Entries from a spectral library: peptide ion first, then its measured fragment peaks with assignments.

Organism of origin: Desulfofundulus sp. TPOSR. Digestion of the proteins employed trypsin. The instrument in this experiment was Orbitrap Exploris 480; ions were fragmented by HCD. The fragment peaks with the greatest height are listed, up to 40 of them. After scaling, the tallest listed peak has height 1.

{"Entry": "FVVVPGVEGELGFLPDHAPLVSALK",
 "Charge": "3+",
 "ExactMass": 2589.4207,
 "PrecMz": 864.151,
 "mz_values": [119.291,119.347,120.081,147.113,155.082,171.150,199.144,219.150,247.145,254.151,301.192,346.214,383.194,417.288,418.268,445.283,569.258,574.330,682.343,716.060,727.474,739.362,798.514,882.490,886.434,935.575,943.988,947.014,999.517,1025.066,1064.580,1073.593,1075.048,1123.123,1147.651,1173.164,1260.741,1419.699,1464.828,1577.930],
 "intensity_values": [0.04,0.05,0.15,0.04,0.05,0.09,0.06,0.35,0.86,0.06,0.08,0.85,0.10,0.09,0.10,0.09,0.10,0.07,0.11,0.26,0.21,0.05,0.08,0.07,0.11,0.08,0.05,0.08,0.13,0.06,0.05,1.00,0.12,0.08,0.37,0.05,0.10,0.06,0.13,0.04],
 "ion": ["","","immonium F","y1","internal-PG","internal-VV-CO","internal-VV","a2","b2","internal-VPG","","b3","internal-PGVE","a4","y4","b4","internal-PGVEGE","y11++","","","y7","","y8","y17++","","y9","","y18++","","y20++","y21-H2O++","y21++","","y22++","y11","","y12","","y14",""]}
Conf.: 99%

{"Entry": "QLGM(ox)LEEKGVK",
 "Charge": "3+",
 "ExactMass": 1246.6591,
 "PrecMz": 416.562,
 "mz_values": [101.072,102.056,110.072,129.103,130.087,136.076,141.067,147.113,175.120,197.129,201.125,205.065,209.104,214.156,225.124,271.671,299.221,303.206,314.816,327.215,389.226,389.555,401.738,410.558,426.287,428.198,471.716,472.268,475.259,503.766,507.244,541.310,560.344,621.301,634.365,654.397,689.385,802.471,805.384,942.454],
 "intensity_values": [0.10,0.14,0.46,0.60,0.16,0.15,0.11,0.20,0.76,0.54,0.15,0.13,0.16,0.12,0.10,0.12,0.13,0.18,0.18,0.48,0.22,0.25,0.11,0.28,0.17,0.16,0.81,0.15,0.15,0.40,0.60,1.00,0.18,0.12,0.12,0.11,0.25,0.22,0.66,0.10],
 "ion": ["a1","immonium E","","y1-H2O","y1-NH3","","","y1","","","","","","a2","b2-NH3","y5-H2O++","","y3","","","","","y7++","prec-H2O+++","","b4-H2O","","","y8++","y9++","","","y5","","","","y6","y7","",""]}
Conf.: 99%

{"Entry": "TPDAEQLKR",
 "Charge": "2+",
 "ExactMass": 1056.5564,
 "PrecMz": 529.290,
 "mz_values": [115.087,129.103,143.119,147.114,171.114,175.120,186.089,199.108,199.181,213.088,242.187,284.160,302.174,303.179,303.218,314.137,325.225,372.724,424.294,430.243,469.758,478.764,497.287,501.245,507.274,511.325,520.289,520.787,544.357,611.329,612.332,613.333,673.405,744.444,755.412,800.383,832.424,859.469,943.454,956.528],
 "intensity_values": [0.05,0.50,0.06,0.05,0.21,0.16,0.05,0.10,0.11,0.08,0.11,0.10,0.05,0.16,0.05,0.06,0.05,0.06,0.07,0.14,0.07,1.00,0.09,0.12,0.08,0.17,0.13,0.14,0.10,0.08,0.13,0.17,0.16,0.26,0.17,0.05,0.20,0.45,0.11,0.07],
 "ion": ["","","","","a2","y1","","b2","","internal-PD","internal-LK","","","","y2","b3","","y6++","","y7++","y8-H2O++","y8++","","","","","prec-H2O++","prec-H2O++ isotope","y4","","","","y5","y6","","","","y7","","y8"]}
Conf.: 99%

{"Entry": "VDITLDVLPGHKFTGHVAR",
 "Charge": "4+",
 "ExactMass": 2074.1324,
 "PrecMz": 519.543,
 "mz_values": [110.072,120.081,129.103,157.134,169.098,175.120,185.129,187.109,187.145,201.124,215.103,215.140,229.119,292.687,328.188,330.168,370.725,371.228,403.224,497.815,521.789,526.790,603.831,604.332,640.351,660.368,660.873,710.410,740.446,741.447,767.422,767.923,787.427,824.460,874.990,875.458,915.520,916.519,1206.647,1207.659],
 "intensity_values": [0.13,0.14,0.15,0.09,0.11,0.12,0.20,0.22,0.42,0.27,0.31,0.18,0.15,0.30,0.10,0.18,0.14,0.36,0.20,0.13,0.10,0.12,0.54,1.00,0.09,0.13,0.27,0.15,0.25,0.60,0.16,0.50,0.17,0.22,0.17,0.15,0.10,0.11,0.11,0.17],
 "ion": ["immonium H","immonium F","","","","y1","","a2","","","b2","","","","b3","internal-DIT","","","","","","y9++","y11++","","y6","y12++","","","","","y14++","","y7","","","","y8","y8 isotope","y11",""]}
Conf.: 99%

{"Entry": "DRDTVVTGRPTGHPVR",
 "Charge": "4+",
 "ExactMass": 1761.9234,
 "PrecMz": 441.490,
 "mz_values": [104.053,110.072,127.087,175.091,175.119,186.125,203.086,203.121,229.120,231.117,247.646,274.187,322.154,340.158,355.685,371.241,387.201,405.678,413.306,435.238,435.563,451.200,455.576,488.211,488.781,516.243,539.301,580.241,583.299,583.805,587.281,588.836,606.308,612.352,614.329,615.312,628.326,679.310,696.856,810.349],
 "intensity_values": [0.06,0.29,0.60,0.74,0.16,0.16,0.55,0.08,0.05,0.05,0.09,0.04,0.08,0.17,0.09,0.34,0.05,0.05,0.06,0.04,0.13,0.21,0.06,0.18,0.08,0.21,0.44,0.67,0.06,0.07,0.20,0.29,0.07,0.06,0.09,0.53,0.35,1.00,0.08,0.04],
 "ion": ["","immonium H","","","y1","y3++","","","","","","y2","","","","y3","","","","","","","","b4","y9++","","y10++","","","","b5","y11++","","","","","b12++","","b13++",""]}
Conf.: 99%